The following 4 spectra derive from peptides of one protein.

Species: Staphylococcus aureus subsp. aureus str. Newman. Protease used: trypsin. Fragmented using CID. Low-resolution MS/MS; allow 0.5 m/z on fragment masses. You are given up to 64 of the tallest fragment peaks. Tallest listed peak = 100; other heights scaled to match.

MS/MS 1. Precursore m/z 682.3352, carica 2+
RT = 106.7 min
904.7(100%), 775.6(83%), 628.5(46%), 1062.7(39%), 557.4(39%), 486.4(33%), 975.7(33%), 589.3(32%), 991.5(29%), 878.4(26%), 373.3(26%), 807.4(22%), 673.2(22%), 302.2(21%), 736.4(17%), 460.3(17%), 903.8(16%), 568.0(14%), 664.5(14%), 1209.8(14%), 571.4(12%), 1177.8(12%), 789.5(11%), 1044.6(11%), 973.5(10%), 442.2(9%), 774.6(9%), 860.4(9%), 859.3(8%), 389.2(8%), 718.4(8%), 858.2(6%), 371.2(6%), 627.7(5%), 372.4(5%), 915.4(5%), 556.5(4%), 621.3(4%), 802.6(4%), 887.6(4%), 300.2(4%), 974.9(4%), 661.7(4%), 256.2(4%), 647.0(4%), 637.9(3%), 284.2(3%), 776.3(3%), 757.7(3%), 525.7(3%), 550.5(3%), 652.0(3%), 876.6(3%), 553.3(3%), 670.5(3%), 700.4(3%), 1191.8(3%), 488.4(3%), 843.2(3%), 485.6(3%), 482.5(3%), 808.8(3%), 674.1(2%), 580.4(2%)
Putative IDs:
  ADDSAEFAALAFK[+8.0142] 99%
What each peak is: y8 (904.7) | y7 (775.6) | y6 (628.5) | y10 (1062.7) | y5 (557.4) | y4 (486.4) | y9 (975.7) | b6 (589.3) | b10 (991.5) | b9 (878.4) | y3 (373.3) | b8 (807.4) | prec-18(2+) (673.2) | b3 (302.2) | b7 (736.4) | b5 (460.3) | b12 (1209.8) | b6-18 (571.4) | y11 (1177.8) | b8-18 (789.5) | b11-18 (1044.6) | b10-18 (973.5) | b5-18 (442.2) | b9-18 (860.4) | b4 (389.2) | b7-18 (718.4) | b4-18 (371.2) | y8-17 (887.6) | y12(2+) (647.0) | b3-18 (284.2) | b12-18 (1191.8) | y9(2+) (488.4)

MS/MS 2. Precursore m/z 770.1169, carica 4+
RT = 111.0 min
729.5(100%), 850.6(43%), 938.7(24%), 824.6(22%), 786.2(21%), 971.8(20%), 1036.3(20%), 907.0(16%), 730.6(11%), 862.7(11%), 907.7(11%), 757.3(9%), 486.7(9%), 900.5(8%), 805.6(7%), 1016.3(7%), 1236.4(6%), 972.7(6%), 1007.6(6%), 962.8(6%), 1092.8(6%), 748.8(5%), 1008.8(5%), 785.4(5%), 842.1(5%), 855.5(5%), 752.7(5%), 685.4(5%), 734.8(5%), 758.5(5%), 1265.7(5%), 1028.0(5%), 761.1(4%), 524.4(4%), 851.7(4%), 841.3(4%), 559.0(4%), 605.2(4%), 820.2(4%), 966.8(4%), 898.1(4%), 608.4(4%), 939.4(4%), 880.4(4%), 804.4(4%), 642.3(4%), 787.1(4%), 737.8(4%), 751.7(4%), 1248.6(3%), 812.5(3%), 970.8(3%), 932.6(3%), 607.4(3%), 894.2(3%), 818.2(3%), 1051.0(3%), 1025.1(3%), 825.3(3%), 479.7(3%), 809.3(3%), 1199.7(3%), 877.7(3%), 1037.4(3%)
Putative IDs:
  YTNDLGTEIEEIEIPEDHLDR[+10.0083]AEEAR[+10.0083] 99%
What each peak is: y12(2+) (729.5) | y14(2+) (850.6) | y24(3+) (938.7) | y21(3+) (824.6) | y13(2+) (786.2) | y16(2+) (971.8) | y17(2+) (1036.3) | y15(2+) (907.0) | b5 (607.4) | b8 (894.2)

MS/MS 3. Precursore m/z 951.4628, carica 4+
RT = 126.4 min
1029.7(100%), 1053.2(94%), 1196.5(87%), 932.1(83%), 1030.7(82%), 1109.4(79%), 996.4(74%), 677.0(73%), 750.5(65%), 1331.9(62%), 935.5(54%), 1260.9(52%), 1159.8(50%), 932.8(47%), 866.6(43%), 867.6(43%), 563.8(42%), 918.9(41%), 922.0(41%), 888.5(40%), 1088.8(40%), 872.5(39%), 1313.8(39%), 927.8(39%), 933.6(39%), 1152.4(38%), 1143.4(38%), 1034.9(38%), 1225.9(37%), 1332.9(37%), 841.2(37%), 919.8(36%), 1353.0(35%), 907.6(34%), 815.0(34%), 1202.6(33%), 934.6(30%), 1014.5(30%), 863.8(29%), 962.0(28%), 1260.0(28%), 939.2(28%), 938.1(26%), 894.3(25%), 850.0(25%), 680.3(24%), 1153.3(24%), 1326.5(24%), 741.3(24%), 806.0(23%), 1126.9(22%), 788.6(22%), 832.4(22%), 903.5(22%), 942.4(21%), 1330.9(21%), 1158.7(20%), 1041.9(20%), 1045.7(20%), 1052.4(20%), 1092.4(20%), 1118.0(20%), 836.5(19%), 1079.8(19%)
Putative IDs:
  DTGTGDTLC[+57.0215]GEK[+8.0142]NDIILESM[+15.9949]EFPEPVIHLSVEPK[+8.0142] 99%
What each peak is: y9 (1029.7) | y18(2+) (1053.2) | y32(3+) (1196.5) | y9 M+1 (1030.7) | y17(2+) (996.4) | b21(2+) (1152.4) | b22(2+) (1225.9) | y12 (1353.0) | b19(2+) (1014.5) | b18-18(2+) or y25(3+) (962.0) | b16(2+) (850.0) | y6 (680.3) | b28(3+) (1041.9) | b29(3+) or b20-17(2+) (1079.8)

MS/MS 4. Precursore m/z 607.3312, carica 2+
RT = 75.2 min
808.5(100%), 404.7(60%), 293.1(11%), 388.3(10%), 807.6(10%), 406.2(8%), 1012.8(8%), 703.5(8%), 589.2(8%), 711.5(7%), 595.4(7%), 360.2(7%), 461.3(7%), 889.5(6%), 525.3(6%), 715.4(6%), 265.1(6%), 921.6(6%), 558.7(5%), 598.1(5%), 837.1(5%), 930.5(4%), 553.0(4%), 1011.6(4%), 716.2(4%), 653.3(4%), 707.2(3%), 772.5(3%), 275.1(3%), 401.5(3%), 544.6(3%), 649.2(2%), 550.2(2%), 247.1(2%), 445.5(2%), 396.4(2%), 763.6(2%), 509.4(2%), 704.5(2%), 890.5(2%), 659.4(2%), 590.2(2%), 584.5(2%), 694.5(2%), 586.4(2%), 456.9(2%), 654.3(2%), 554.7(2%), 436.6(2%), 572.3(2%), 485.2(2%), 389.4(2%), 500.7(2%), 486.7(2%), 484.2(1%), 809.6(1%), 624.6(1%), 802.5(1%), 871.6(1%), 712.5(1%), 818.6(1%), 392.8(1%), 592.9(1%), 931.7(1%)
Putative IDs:
  EYIPSVEAGLK[+8.0142] 99%
What each peak is: y8 (808.5) | y8(2+) (404.7) | b2 (293.1) | b3-18 (388.3) | b3 (406.2) | y7 (711.5) | b8 (889.5) | y5 (525.3) | a2 (265.1) | y9 (921.6) | b2-18 (275.1) | y4 (396.4) | b8 M+1 (890.5) | b3-18 M+1 (389.4) | y8 M+1 (809.6) | y7 M+1 (712.5)

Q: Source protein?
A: Elongation factor G (fusA, A6QEJ9).

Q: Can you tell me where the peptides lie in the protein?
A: YTNDLGTEIEEIEIPEDHLDRAEEAR (186-211), ADDSAEFAALAFK (303-315), DTGTGDTLCGEKNDIILESMEFPEPVIHLSVEPK (382-415), EYIPSVEAGLK (536-546).

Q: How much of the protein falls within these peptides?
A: Sequence coverage is 12% (84 of 693 residues).